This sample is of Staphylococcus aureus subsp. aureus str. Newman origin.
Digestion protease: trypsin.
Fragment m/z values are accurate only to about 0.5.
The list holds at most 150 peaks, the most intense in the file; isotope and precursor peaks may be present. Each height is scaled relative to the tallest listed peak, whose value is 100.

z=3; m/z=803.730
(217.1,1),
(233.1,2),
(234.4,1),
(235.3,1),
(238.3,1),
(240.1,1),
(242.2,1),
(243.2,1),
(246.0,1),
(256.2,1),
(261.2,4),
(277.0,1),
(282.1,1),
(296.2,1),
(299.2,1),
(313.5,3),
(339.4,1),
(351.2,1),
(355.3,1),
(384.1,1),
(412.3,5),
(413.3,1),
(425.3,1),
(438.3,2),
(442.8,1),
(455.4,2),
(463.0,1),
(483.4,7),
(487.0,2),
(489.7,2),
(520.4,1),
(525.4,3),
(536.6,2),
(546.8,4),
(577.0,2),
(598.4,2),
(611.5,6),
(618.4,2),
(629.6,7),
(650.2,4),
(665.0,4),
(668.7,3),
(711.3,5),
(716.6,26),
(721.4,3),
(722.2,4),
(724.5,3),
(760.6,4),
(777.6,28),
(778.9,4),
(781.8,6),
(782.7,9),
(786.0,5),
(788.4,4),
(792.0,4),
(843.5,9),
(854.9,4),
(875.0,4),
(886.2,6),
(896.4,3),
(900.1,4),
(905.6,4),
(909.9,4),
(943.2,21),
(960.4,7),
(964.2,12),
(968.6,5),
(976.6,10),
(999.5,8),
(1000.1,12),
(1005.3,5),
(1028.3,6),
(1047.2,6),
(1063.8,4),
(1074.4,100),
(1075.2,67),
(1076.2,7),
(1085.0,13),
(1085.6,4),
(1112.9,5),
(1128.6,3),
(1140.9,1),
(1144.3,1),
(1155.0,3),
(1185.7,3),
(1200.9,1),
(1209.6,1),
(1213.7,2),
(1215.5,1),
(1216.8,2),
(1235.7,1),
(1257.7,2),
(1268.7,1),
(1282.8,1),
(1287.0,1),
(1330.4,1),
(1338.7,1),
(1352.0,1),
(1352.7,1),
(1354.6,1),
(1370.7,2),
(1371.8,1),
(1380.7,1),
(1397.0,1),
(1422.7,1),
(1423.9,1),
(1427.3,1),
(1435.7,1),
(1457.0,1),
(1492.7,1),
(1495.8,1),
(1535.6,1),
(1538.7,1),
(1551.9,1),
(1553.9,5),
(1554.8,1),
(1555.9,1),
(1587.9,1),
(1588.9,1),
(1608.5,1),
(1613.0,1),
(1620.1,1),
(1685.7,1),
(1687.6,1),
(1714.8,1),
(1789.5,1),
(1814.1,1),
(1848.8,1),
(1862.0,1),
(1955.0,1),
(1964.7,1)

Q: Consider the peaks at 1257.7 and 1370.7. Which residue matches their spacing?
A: Difference 113.0, in line with leucine or isoleucine (L/I) (residue mass 113.1).

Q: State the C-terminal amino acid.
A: Arginine, symbol R.

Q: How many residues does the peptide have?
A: 21 residues.

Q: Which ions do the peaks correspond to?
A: 412.3 y_4+ | 483.4 y_5+ +A | 611.5 y_6+ +Q | 724.5 y_7+ +I | 968.6 y_9+ +DE | 577.0 y_11++ +IA | 1257.7 b_10+ | 629.6 b_10++ | 1370.7 b_11+ +I | 721.4 b_12++ +A | 778.9 b_13++ +D | 843.5 b_14++ +E | 900.1 b_15++ +I | 964.2 b_16++ +Q | 999.5 b_17++ +A | 1028.3 b_18++ +G | 1085.0 b_19++ +L | 1112.9 b_20++ +G | 413.3 y_4+ 13C | 1371.8 b_11+ 13C

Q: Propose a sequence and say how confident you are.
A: {"ELC(cam)DEHNVLFIADEIQAGLGR(+10)": "secure, 99%"}